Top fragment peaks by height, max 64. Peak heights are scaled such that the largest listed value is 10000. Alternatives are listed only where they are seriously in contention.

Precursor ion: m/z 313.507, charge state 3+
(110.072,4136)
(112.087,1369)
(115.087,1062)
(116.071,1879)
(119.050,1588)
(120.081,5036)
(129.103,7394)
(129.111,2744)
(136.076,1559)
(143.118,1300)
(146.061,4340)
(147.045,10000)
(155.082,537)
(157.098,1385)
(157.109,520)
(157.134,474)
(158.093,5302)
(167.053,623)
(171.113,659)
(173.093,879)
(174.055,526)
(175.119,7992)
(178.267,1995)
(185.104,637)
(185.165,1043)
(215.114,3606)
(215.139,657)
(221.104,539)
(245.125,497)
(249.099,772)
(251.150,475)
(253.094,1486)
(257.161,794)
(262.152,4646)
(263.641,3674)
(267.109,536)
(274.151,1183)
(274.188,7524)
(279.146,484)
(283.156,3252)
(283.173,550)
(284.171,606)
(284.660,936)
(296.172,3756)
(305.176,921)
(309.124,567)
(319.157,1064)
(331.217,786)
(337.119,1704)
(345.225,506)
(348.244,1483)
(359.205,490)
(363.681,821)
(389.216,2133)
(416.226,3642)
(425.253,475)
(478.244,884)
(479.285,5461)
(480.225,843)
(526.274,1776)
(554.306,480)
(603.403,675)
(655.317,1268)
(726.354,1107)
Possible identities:
#1 IVAEHDVR, 99%
PTMs: none
Calculated monoisotopic mass: 937.4981 Da
Matched intensity: 32%
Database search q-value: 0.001
Order not fixed by the main ion series: I1-V2
What each peak is:
(110.072,4136) = imm(H)
(112.087,1369) = imm(R-NH3)
(115.087,1062) = n/a
(116.071,1879) = n/a
(119.050,1588) = n/a
(120.081,5036) = n/a
(129.103,7394) = n/a
(129.111,2744) = n/a
(136.076,1559) = n/a
(143.118,1300) = n/a
(146.061,4340) = n/a
(147.045,10000) = n/a
(155.082,537) = n/a
(157.098,1385) = n/a
(157.109,520) = y1-H2O
(157.134,474) = n/a
(158.093,5302) = y1-NH3
(167.053,623) = n/a
(171.113,659) = n/a
(173.093,879) = n/a
(174.055,526) = n/a
(175.119,7992) = y1
(178.267,1995) = n/a
(185.104,637) = n/a
(185.165,1043) = a2
(215.114,3606) = n/a
(215.139,657) = n/a
(221.104,539) = n/a
(245.125,497) = n/a
(249.099,772) = n/a
(251.150,475) = n/a
(253.094,1486) = n/a
(257.161,794) = y2-NH3
(262.152,4646) = n/a
(263.641,3674) = y4++
(267.109,536) = n/a
(274.151,1183) = n/a
(274.188,7524) = y2
(279.146,484) = n/a
(283.156,3252) = n/a
(283.173,550) = n/a
(284.171,606) = n/a
(284.660,936) = n/a
(296.172,3756) = n/a
(305.176,921) = n/a
(309.124,567) = n/a
(319.157,1064) = y5-H2O++
(331.217,786) = n/a
(337.119,1704) = n/a
(345.225,506) = n/a
(348.244,1483) = n/a
(359.205,490) = n/a
(363.681,821) = y6++
(389.216,2133) = y3
(416.226,3642) = n/a
(425.253,475) = n/a
(478.244,884) = n/a
(479.285,5461) = n/a
(480.225,843) = n/a
(526.274,1776) = y4
(554.306,480) = n/a
(603.403,675) = n/a
(655.317,1268) = y5
(726.354,1107) = y6

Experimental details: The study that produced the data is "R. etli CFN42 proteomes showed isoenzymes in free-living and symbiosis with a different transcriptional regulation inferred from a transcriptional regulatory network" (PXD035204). Material from Rhizobium etli CFN 42 was analysed. Recorded for this sample: strain: CFN42; material: free-living cells; setting: free-living culture; time: 6 h growth; medium: minimal medium with ammonium chloride and succinate. Peptides were produced with trypsin as the protease. Acquisition: HCD on LTQ.